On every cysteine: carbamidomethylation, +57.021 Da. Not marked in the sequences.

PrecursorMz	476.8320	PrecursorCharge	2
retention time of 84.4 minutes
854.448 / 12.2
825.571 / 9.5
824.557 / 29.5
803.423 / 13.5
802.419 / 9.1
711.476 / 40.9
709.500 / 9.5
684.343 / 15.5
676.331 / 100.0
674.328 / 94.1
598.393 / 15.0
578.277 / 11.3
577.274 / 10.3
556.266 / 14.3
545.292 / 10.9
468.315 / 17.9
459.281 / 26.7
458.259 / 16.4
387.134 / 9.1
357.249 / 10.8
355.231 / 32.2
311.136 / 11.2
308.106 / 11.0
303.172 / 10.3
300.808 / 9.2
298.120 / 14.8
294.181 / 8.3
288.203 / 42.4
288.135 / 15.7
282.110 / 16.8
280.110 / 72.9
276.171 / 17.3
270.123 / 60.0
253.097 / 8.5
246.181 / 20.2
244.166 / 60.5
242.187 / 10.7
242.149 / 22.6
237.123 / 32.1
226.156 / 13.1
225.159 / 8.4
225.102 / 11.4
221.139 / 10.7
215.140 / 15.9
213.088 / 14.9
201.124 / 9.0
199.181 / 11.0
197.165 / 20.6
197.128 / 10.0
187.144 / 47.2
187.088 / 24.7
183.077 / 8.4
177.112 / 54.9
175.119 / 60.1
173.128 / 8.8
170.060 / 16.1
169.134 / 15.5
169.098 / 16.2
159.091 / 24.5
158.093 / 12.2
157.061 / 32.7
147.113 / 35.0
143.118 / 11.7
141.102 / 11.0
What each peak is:
mz,ion
147.11,y1
225.16,b2-NH3
226.16,y2-H2O
242.19,b2
244.17,y2
357.25,y3
468.32,parent-NH3++
598.39,y5
709.50,b6
711.48,y6
824.56,y7
Interpretation: KLILQLPK
Probability correct: 99%
Modified residues: none; Theoretical neutral mass: 951.6481 Da; Mass error: +1.4 ppm; Matched intensity: 17%; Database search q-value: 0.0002; Precursor neutral mass: 951.649 Da

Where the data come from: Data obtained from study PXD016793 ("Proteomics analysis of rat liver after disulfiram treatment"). The sample originates from Rattus norvegicus. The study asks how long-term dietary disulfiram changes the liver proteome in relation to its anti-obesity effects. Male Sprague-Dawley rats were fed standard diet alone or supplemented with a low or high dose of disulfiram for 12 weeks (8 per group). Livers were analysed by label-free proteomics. Liver homogenized in sodium deoxycholate buffer, reduced/alkylated (TCEP, chloroacetamide), trypsin digested, SDB-RPS StageTip cleanup; nanoLC C18 120 min gradient, Q Exactive HF-X DDA top20 HCD positive mode; MaxQuant LFQ. Digestion of the proteins employed trypsin. These are HCD spectra.